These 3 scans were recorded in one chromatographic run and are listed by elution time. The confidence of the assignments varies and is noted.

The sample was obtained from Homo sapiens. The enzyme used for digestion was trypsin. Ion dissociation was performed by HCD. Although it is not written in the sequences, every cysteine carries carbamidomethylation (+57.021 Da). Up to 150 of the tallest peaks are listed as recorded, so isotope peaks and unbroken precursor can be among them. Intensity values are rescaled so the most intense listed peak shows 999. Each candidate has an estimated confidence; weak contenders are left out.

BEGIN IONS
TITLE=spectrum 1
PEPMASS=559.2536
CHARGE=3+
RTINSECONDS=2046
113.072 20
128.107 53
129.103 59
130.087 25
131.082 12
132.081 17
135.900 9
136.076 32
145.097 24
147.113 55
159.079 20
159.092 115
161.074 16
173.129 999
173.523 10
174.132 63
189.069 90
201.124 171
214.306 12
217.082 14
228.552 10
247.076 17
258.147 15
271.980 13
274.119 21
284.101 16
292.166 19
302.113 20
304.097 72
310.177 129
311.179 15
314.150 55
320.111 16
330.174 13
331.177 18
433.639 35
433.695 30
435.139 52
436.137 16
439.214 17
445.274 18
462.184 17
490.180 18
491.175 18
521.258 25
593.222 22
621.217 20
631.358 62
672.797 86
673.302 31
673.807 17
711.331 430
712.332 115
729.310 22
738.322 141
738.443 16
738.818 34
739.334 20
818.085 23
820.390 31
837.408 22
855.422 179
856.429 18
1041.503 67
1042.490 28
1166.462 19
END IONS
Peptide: SLMGM(+15.99)DWKGSQEYK (leaning, 80%); alternatively SLMGMDW(+15.99)KGSQEYK (doubtful, 10%)
The doubt is over which residue is modified.
Annotation (first sequence):
m/z 129.10: y1-H2O
m/z 130.09: y1-NH3
m/z 136.08: immonium Y
m/z 147.11: y1
m/z 159.09: immonium W
m/z 161.07: internal-MG-CO
m/z 173.13: a2
m/z 174.13: a2+i
m/z 189.07: internal-MG
m/z 201.12: b2
m/z 274.12: internal-DW-CO
m/z 292.17: y2-H2O
m/z 302.11: internal-DW
m/z 310.18: y2
m/z 311.18: y2+i
m/z 314.15: b3-H2O
m/z 439.21: y3
m/z 672.80: y11(2+)
m/z 673.30: y11(2+)+i
m/z 673.81: y11(2+)+2i
m/z 711.33: y6
m/z 712.33: y6+i
m/z 729.31: y12-H2O(2+)
m/z 738.32: y12(2+)
m/z 738.82: y12(2+)+i

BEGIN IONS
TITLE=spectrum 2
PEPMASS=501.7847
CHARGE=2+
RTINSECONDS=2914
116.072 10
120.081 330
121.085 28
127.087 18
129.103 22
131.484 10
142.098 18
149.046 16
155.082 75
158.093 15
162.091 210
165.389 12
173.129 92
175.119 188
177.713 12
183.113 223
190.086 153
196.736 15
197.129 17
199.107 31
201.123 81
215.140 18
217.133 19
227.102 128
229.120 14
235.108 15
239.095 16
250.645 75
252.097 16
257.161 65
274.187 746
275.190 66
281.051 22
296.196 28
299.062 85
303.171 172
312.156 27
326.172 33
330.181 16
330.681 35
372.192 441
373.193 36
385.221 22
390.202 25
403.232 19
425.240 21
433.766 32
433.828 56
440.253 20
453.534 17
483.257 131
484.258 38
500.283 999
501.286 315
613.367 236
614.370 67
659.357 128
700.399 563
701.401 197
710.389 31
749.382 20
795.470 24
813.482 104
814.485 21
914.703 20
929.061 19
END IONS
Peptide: (+42.01)-FLSLPEVR (confident, 99%)
Annotation:
m/z 120.08: immonium F
m/z 121.09: immonium F+i
m/z 158.09: y1-NH3
m/z 162.09: a1
m/z 173.13: internal-LS-CO
m/z 175.12: y1
m/z 183.11: internal-LS-H2O
m/z 190.09: b1
m/z 199.11: internal-PE-CO
m/z 201.12: internal-LS
m/z 227.10: internal-PE
m/z 229.12: internal-EV
m/z 250.65: y4(2+)
m/z 257.16: y2-NH3
m/z 274.19: y2
m/z 275.19: y2+i
m/z 303.17: b2
m/z 326.17: internal-PEV
m/z 372.19: b3-H2O
m/z 373.19: b3-H2O+i
m/z 385.22: y3-H2O
m/z 390.20: b3
m/z 403.23: y3
m/z 483.26: y4-NH3
m/z 484.26: y4-NH3+i
m/z 613.37: y5
m/z 614.37: y5+i
m/z 700.40: y6
m/z 701.40: y6+i
m/z 795.47: y7-H2O
m/z 813.48: y7
m/z 814.49: y7+i

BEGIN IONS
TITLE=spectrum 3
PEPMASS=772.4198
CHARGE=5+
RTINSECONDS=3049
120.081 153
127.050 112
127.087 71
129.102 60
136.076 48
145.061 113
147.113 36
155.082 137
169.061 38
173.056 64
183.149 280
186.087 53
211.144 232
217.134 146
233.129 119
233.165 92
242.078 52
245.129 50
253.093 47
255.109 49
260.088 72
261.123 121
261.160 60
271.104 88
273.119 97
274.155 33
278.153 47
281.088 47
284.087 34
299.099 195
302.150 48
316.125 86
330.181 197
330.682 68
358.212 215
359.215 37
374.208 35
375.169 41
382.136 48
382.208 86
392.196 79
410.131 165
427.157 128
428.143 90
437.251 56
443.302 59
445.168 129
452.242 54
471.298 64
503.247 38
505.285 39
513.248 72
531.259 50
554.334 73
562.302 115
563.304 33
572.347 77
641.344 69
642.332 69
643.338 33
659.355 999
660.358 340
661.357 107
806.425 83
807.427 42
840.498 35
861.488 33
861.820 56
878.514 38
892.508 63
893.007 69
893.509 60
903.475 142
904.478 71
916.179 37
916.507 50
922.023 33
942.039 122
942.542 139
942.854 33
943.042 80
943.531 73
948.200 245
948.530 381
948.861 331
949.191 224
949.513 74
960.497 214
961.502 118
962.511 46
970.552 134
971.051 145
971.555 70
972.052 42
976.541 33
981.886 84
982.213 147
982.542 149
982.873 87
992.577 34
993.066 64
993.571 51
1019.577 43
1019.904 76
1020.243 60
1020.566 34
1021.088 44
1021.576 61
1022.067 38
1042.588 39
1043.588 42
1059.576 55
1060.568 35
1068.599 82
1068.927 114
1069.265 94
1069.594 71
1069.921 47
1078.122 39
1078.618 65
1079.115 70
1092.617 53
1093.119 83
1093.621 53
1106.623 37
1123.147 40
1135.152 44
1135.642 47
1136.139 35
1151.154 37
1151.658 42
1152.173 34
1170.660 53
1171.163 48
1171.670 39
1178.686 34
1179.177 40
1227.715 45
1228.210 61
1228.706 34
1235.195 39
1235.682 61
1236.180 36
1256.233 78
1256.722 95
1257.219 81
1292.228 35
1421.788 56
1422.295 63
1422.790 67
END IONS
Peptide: GDSGQPLFLTPYIEAGKIQKGRELSLVGPFPGLNMK (confident, 99%)
Annotation:
m/z 120.08: immonium F
m/z 127.09: internal-GP-CO
m/z 129.10: y1-H2O
m/z 136.08: immonium Y
m/z 145.06: a2
m/z 147.11: y1
m/z 155.08: internal-GP
m/z 173.06: b2
m/z 183.15: internal-PL-CO
m/z 186.09: internal-GQ
m/z 211.14: internal-PL
m/z 217.13: internal-PF-CO
m/z 233.17: internal-LF-CO
m/z 242.08: b3-H2O
m/z 245.13: internal-PF
m/z 255.11: internal-SGQ-H2O
m/z 260.09: b3
m/z 261.12: y2-NH3
m/z 261.16: internal-LF
m/z 273.12: internal-SGQ
m/z 278.15: y2
m/z 299.10: b4-H2O
m/z 302.15: internal-GPF
m/z 330.18: y6(2+)
m/z 330.68: y6(2+)+i
m/z 358.21: internal-PLF
m/z 359.22: internal-PLF+i
m/z 374.21: internal-PYI
m/z 375.17: y3-NH3
m/z 382.21: internal-PGLN
m/z 392.20: y3
m/z 427.16: b5-H2O
m/z 428.14: b5-NH3
m/z 445.17: b5
m/z 452.24: y8(2+)
m/z 471.30: internal-PLFL
m/z 503.25: internal-PYIE
m/z 505.29: y4
m/z 513.25: internal-PGLNM
m/z 562.30: y5
m/z 563.30: y5+i
m/z 572.35: internal-PLFLT
m/z 642.33: y6-NH3
m/z 643.34: y6-NH3+i
m/z 659.36: y6
m/z 660.36: y6+i
m/z 661.36: y6+2i
m/z 806.43: y7
m/z 807.43: y7+i
m/z 861.49: y24(3+)
m/z 861.82: y24(3+)+i
m/z 903.48: y8
m/z 904.48: y8+i
m/z 922.02: y17(2+)
m/z 948.20: y26(3+)
m/z 948.53: y26(3+)+i
m/z 948.86: y26(3+)+2i
m/z 949.19: y26(3+)+3i
m/z 960.50: y9
m/z 961.50: y9+i
m/z 962.51: y9+2i
m/z 981.89: y27(3+)
m/z 982.21: y27(3+)+i
m/z 982.54: y27(3+)+2i
m/z 982.87: y27(3+)+3i
m/z 1019.58: y28(3+)
m/z 1019.90: y28(3+)+i
m/z 1020.24: y28(3+)+2i
m/z 1042.59: y19(2+)
m/z 1059.58: y10
m/z 1068.60: y29(3+)
m/z 1068.93: y29(3+)+i
m/z 1069.27: y29(3+)+2i
m/z 1069.59: y29(3+)+3i
m/z 1135.15: y21(2+)
m/z 1170.66: y22(2+)
m/z 1171.16: y22(2+)+i
m/z 1171.67: y22(2+)+2i
m/z 1235.20: y23(2+)
m/z 1421.79: y26(2+)
m/z 1422.30: y26(2+)+i
m/z 1422.79: y26(2+)+2i